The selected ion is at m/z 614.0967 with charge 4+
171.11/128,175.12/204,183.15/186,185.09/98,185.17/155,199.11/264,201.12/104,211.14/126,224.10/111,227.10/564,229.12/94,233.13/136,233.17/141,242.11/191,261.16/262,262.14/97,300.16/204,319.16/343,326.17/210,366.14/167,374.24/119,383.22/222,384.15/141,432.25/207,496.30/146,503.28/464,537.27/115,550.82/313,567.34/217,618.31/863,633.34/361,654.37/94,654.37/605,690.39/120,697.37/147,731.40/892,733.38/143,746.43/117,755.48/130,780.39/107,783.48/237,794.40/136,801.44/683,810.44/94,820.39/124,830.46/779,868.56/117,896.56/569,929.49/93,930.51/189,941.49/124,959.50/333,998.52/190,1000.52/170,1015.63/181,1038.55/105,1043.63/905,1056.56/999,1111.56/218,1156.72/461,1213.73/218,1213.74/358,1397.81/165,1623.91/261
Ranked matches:
#1 KVEK[Carbamidomethyl]AGLIFIGPSPEVIDALGDK (30%)
#2 KVE[Carbamidomethyl]KAGLIFIGPSPEVIDALGDK (25%)
#3 K[Carbamidomethyl]VEKAGLIFIGPSPEVIDALGDK (10%)
#4 anything else (35%)
Explained peaks under the best match:
262.14 y2
319.16 y3
432.25 y4
503.28 y5
618.31 y6
731.40 y7
830.46 y8
959.50 y9
1056.56 y10
783.48 b7
896.56 b8
1043.63 b9
1156.72 b10
1213.73 b11
1397.81 b13
1623.91 b15
941.49 y9-H2O
1038.55 y10-H2O
697.37 y14-NH3^2
211.14 b2-NH3
755.48 a7
868.56 a8
1015.63 a9
171.11 internal-GL
185.09 internal-PS
199.11 internal-PE-CO
201.12 internal-VE-CO
224.10 internal-GPS-H2O
227.10 internal-PE
229.12 internal-VE
233.17 internal-IF-CO
242.11 internal-GPS
261.16 internal-IF
300.16 internal-IDA
326.17 internal-PEV
374.24 internal-LIF

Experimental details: Derived from Sordaria macrospora. The sample: material: mycelium; medium: Sordaria Westergaard's medium with 50 nM biotin and 40 mg/L arginine; time: 4 days growth; treatment: biotin boost 10 µM, 30 min; extract: biotin affinity purification (Strep-Tactin). The digesting enzyme was trypsin. Run on Q Exactive HF. Peaks come from MaxQuant's processed lists, in which most multiply charged fragments are given as 1+.